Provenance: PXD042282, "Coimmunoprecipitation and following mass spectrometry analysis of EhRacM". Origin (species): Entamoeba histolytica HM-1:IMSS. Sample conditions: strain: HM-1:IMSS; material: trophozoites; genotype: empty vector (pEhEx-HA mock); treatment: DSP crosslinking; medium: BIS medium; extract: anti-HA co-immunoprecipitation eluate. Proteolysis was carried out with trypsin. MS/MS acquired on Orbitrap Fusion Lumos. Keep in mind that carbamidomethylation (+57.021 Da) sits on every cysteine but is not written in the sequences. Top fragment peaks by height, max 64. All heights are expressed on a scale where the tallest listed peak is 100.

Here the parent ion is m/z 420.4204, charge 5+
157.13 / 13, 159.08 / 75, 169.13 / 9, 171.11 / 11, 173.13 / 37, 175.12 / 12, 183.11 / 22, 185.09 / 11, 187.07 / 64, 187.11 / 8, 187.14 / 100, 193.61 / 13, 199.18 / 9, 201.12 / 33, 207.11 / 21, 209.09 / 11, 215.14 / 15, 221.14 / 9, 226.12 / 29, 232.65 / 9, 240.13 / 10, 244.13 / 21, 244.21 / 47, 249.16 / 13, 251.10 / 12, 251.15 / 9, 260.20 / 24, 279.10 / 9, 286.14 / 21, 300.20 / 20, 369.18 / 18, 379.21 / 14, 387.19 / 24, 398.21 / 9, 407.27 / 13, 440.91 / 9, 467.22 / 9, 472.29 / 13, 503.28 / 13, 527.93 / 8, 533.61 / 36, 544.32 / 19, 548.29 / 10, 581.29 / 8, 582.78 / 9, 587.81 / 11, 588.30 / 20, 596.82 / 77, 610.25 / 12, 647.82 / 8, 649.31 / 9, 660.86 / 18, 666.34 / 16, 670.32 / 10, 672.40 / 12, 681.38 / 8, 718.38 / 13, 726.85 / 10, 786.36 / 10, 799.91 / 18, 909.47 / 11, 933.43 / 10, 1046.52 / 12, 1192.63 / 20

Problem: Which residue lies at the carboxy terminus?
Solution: K (lysine).

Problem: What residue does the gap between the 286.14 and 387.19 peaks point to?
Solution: A difference of 101.05 is observed; it matches threonine (T), residue mass 101.05.

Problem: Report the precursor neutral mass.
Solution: 2097.066 Da, where the mass equals 5 times (m/z − 1.00728).

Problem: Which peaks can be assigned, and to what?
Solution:
  260.20 y2 +IK
  407.27 y3 +F
  544.32 y4 +H
  681.38 y5 +H
  398.21 y6^2 +N
  909.47 y7 +N
  548.29 y9^2 +SV
  1192.63 y10 +P
  596.82 y10^2
  660.86 y11^2 +K
  440.91 y11^3
  718.38 y12^2 +D
  799.91 y13^2 +Y
  533.61 y13^3
  187.07 b2 +GE
  286.14 b3 +V
  387.19 b4 +T
  587.81 y10-H2O^2
  588.30 y10-NH3^2
  369.18 b4-H2O
  159.08 a2
  173.13 internal VT-CO
  183.11 internal VT-H2O
  185.09 internal PS
  187.11 internal SV
  187.14 internal TI-CO
  201.12 internal VT
  215.14 internal TI
  244.13 internal DK
  251.10 internal YD-CO
  279.10 internal YD
  649.31 internal PSVNNH

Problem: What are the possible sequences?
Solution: GEVTIYDKPSVNNHHFIK
P(correct): 0.99

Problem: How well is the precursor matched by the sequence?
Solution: The mass error is +0.6 ppm, as the calculated m/z is 420.4201.

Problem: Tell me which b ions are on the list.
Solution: b2, b3 and b4.